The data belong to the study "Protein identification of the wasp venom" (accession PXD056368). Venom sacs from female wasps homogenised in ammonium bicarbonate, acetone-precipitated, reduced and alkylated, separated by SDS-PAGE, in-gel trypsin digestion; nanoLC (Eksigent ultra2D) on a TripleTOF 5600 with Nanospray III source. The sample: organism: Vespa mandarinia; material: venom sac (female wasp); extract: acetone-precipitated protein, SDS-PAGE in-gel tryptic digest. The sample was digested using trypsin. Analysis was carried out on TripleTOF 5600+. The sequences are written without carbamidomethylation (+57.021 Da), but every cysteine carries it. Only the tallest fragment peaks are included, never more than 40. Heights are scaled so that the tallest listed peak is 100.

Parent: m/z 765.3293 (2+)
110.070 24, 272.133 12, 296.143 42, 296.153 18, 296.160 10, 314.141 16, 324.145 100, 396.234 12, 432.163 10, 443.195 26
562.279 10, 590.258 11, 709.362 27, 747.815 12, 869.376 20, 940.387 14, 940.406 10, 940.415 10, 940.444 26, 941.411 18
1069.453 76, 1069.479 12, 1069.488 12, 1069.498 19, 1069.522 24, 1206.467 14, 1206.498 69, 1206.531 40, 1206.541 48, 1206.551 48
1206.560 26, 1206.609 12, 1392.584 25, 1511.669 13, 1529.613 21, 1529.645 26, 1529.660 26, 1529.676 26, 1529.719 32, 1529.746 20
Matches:
1. HWHEACFLCNR: 99%
Modifications: only the fixed ones
Chemical formula: C66H92N22O17S2
Calculated monoisotopic mass: 1528.6452 Da
Precursor mass error: -0.8 ppm
Matched intensity: 43%
Bond coverage: 6 of 10
Observed mass: 1528.644 Da
Stretches of unproven order: C6-F7, L8-R11
Peak labels:
110.070 24 <H immonium>, 272.133 12 <y2-NH3>, 296.143 42 <unknown>, 296.153 18 <a2>, 296.160 10 <unknown>, 314.141 16 <unknown>, 324.145 100 <b2>, 396.234 12 <unknown>, 432.163 10 <y3-NH3>, 443.195 26 <b3-H2O>
562.279 10 <y4>, 590.258 11 <b4>, 709.362 27 <unknown>, 747.815 12 <unknown>, 869.376 20 <y6>, 940.387 14 <unknown>, 940.406 10 <unknown>, 940.415 10 <y7>, 940.444 26 <unknown>, 941.411 18 <unknown>
1069.453 76 <y8>, 1069.479 12 <unknown>, 1069.488 12 <unknown>, 1069.498 19 <unknown>, 1069.522 24 <unknown>, 1206.467 14 <unknown>, 1206.498 69 <y9>, 1206.531 40 <unknown>, 1206.541 48 <unknown>, 1206.551 48 <unknown>
1206.560 26 <unknown>, 1206.609 12 <unknown>, 1392.584 25 <y10>, 1511.669 13 <unknown>, 1529.613 21 <unknown>, 1529.645 26 <unknown>, 1529.660 26 <p>, 1529.676 26 <unknown>, 1529.719 32 <unknown>, 1529.746 20 <unknown>